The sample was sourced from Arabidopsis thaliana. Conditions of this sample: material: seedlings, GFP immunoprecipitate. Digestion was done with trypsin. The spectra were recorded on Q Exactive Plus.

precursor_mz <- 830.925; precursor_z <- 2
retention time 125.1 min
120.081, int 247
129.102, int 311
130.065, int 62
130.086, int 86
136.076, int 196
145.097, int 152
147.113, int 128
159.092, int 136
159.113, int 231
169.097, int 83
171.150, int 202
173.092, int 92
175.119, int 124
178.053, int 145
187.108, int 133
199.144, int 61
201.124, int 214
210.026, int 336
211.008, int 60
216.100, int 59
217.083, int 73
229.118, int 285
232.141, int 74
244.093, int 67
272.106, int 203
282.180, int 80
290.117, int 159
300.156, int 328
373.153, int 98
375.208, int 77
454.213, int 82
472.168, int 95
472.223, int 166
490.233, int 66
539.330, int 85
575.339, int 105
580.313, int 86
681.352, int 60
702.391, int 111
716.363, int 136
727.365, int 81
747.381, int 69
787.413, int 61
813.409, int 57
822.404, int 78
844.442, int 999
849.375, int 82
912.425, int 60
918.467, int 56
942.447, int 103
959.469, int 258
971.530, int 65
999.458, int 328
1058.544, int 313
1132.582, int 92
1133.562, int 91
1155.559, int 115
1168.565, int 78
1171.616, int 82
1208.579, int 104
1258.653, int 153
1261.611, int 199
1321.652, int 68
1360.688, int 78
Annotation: 129.102 y1-H2O | 130.086 y1-NH3 | 147.113 y1 | 159.113 a2 | 169.097 b2-H2O | 187.108 b2 | 272.106 b3-H2O | 290.117 b3 | 472.168 internal PGDSD | 472.223 b5-H2O | 490.233 b5 | 575.339 y5 | 702.391 b7 | 747.381 y7 | 844.442 y8 | 942.447 y9-NH3 | 959.469 y9 | 1058.544 y10 | 1171.616 y11 | 1258.653 y12
Call: VSCLSIVDPGDSDIIK, 99%
Mods: none
Theoretical neutral mass: 1659.8389 Da
Explained intensity: 42%
Backbone bonds with an ion: 10 of 15
Observed mass: 1659.835 Da
Residues the ladder does not order: V1-S2, G10-D11, S12-I15